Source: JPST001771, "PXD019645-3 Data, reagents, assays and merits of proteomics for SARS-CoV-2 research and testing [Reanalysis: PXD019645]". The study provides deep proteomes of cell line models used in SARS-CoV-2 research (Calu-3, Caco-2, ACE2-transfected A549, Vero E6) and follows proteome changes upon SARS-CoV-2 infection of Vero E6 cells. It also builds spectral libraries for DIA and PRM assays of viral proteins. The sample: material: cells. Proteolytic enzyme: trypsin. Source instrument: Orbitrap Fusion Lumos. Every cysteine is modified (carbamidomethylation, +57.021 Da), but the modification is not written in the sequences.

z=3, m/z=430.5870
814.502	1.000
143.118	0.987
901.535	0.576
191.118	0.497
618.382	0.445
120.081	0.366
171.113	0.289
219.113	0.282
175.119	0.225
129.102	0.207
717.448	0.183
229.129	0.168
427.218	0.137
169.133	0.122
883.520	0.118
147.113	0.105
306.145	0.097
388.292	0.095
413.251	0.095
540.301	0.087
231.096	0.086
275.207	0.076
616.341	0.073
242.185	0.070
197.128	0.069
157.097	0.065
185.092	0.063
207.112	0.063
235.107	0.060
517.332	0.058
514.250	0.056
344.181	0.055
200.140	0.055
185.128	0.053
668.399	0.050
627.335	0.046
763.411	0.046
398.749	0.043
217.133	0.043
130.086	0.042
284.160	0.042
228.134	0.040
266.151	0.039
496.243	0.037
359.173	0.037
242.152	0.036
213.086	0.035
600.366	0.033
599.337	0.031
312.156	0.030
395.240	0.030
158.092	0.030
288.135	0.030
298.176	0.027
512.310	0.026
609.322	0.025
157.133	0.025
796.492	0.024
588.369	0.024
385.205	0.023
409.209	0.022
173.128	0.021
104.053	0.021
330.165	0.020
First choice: AVAFSPVTELKK - 99%
Modifications: none
Molecular formula: C60H100N14O17
Theoretical neutral mass: 1288.7391 Da
Explained intensity: 85%
Bonds covered: 10 of 11
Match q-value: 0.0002
Ions assigned: 120.08 -> Imm-F; 129.10 -> y1-H2O; 130.09 -> y1-NH3; 143.12 -> a2; 147.11 -> y1; 157.10 -> internal-SP-CO; 169.13 -> internal-PV-CO; 171.11 -> b2; 185.09 -> internal-SP; 191.12 -> internal-AF-CO; 197.13 -> internal-PV; 207.11 -> internal-FS-CO; 213.09 -> internal-TE-H2O; 219.11 -> internal-AF; 231.10 -> internal-TE; 235.11 -> internal-FS; 242.15 -> b3; 242.19 -> internal-LK; 266.15 -> internal-SPV-H2O; 275.21 -> y2; 284.16 -> internal-SPV; 288.14 -> internal-AFS-H2O; 298.18 -> internal-PVT; 306.15 -> internal-AFS; 312.16 -> internal-VTE-H2O; 330.17 -> internal-VTE; 344.18 -> internal-TEL; 385.21 -> internal-SPVT; 388.29 -> y3; 398.75 -> y7-H2O^2; 427.22 -> internal-PVTE; 517.33 -> y4; 540.30 -> internal-PVTEL; 600.37 -> y5-H2O; 618.38 -> y5; 668.40 -> internal-PVTELK; 717.45 -> y6; 796.49 -> y7-H2O; 814.50 -> y7; 883.52 -> y8-H2O; 901.54 -> y8